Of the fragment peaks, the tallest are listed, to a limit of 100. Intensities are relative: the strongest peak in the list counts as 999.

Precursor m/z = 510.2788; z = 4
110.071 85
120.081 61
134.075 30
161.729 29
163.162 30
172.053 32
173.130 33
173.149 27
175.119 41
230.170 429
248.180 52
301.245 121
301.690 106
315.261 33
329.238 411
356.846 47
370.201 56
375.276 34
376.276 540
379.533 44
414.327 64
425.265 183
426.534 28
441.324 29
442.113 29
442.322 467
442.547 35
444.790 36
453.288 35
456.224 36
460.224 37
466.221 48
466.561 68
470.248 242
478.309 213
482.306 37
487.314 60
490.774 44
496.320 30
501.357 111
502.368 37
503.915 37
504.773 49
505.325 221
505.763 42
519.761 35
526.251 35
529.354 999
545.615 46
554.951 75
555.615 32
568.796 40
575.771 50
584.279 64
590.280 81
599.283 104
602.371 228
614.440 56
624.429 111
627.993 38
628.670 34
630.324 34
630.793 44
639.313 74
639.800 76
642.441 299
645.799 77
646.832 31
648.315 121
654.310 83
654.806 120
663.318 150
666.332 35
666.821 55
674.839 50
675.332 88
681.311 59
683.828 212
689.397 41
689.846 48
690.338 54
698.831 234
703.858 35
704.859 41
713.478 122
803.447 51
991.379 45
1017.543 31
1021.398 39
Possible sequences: {"[TMT6plex]-VLSLAQEQVGGSPEK[TMT6plex] plus a calcium ion in place of two protons (+37.947 Da), site not determined": 0.90}
Marked peaks: 230.170 -> tag ion; 301.245 -> a_1; 301.690 -> y_3++; 329.238 -> b_1; 376.276 -> y_1; 414.327 -> a_2; 442.322 -> b_2; 487.314 -> y_2-H2O; 501.357 -> a_3; 505.325 -> y_2; 529.354 -> b_3; 590.280 -> y_9-H2O++; 599.283 -> y_9++; 602.371 -> y_3; 614.440 -> a_4; 624.429 -> b_4-H2O; 642.441 -> b_4; 654.310 -> y_10-H2O++; 654.806 -> y_10-NH3++; 663.318 -> y_10++; 689.397 -> y_4; 698.831 -> y_11++; 713.478 -> b_5; 803.447 -> y_6

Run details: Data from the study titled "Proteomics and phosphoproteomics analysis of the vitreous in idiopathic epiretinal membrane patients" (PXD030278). The material is from Homo sapiens. Recorded for this sample: material: vitreous humor. For digestion, trypsin was used. Instrument: Orbitrap Exploris 480; fragmentation: HCD.